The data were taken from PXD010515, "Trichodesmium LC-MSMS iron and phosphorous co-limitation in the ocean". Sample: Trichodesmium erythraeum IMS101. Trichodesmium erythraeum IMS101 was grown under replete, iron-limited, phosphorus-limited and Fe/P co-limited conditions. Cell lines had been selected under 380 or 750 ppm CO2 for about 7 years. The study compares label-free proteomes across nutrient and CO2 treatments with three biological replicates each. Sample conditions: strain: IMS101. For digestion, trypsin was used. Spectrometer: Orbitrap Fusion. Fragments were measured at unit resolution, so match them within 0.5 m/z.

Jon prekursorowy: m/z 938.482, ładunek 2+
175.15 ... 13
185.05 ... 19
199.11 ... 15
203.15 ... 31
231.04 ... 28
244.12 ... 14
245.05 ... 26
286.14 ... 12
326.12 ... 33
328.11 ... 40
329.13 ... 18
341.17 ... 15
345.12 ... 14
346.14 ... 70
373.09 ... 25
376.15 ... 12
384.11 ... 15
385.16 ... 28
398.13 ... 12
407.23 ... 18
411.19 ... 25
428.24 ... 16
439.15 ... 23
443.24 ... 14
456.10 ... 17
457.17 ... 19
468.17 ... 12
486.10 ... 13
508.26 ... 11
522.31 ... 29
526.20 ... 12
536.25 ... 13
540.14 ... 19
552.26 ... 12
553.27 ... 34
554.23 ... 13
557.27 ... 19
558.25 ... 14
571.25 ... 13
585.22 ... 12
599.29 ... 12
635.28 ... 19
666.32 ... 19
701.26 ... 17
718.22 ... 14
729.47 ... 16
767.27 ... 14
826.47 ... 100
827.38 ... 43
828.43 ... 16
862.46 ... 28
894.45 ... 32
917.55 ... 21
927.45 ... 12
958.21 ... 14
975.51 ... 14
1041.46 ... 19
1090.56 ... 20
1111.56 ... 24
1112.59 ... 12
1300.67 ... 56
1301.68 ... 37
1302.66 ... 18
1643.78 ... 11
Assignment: TEDETPLDINIIDFIK (prob. 0.99)
Mods: none
Molecular formula: C84H134N18O30
Cleavages seen: 10 of 15
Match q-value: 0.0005
Protein match: Methyltransferase type 11 (Tery_2252, Q112U3)
Interpreted peaks: 203.15 [a2] | 231.04 [b2] | 328.11 [b3-H2O] | 346.14 [b3] | 407.23 [y3] | 457.17 [b4-H2O] | 522.31 [y4] | 635.28 [y5] | 701.26 [y12++] | 862.46 [y7] | 975.51 [y8] | 1090.56 [y9] | 1300.67 [y11] | 1301.68 [y11 iso1]